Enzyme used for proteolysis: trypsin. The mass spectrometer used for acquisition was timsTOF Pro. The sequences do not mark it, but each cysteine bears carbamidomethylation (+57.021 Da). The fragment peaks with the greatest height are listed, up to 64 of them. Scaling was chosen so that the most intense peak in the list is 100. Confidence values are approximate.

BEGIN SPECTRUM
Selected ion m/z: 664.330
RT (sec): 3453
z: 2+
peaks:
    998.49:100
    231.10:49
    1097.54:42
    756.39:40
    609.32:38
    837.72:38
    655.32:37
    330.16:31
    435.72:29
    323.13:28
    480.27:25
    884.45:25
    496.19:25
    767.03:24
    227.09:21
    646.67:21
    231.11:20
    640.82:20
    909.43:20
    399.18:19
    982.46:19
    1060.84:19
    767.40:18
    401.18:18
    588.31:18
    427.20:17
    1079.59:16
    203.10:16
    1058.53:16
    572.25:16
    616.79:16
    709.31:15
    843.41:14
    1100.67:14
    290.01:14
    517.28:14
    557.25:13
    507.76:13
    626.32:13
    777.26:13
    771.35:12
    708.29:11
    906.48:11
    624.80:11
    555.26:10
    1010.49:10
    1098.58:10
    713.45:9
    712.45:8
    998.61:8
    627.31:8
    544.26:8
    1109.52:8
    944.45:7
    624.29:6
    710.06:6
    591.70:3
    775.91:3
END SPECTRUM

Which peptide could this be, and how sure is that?
* TEVNQFELGYK | 99%

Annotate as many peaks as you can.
{"a2": 203.10, "b2": 231.10, "b3": 330.16, "y4": 480.27, "b5": 572.25, "y5": 609.32, "prec-H2O++": 655.32, "y6": 756.39, "y7": 884.45, "y8": 998.49, "y9": 1097.54}

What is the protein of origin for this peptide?
TonB-dependent receptor (BKM63_07250, A0A1J7BVF0), residues 674 to 684 (other genes whose proteins hold it: 1).

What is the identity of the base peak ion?
The peak at m/z 998.49 comes from y8, that is, the last 8 residues (NQFELGYK), charge 1+.

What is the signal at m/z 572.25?
The m/z 572.25 peak is b5, meaning the first 5 residues (TEVNQ), charge 1+.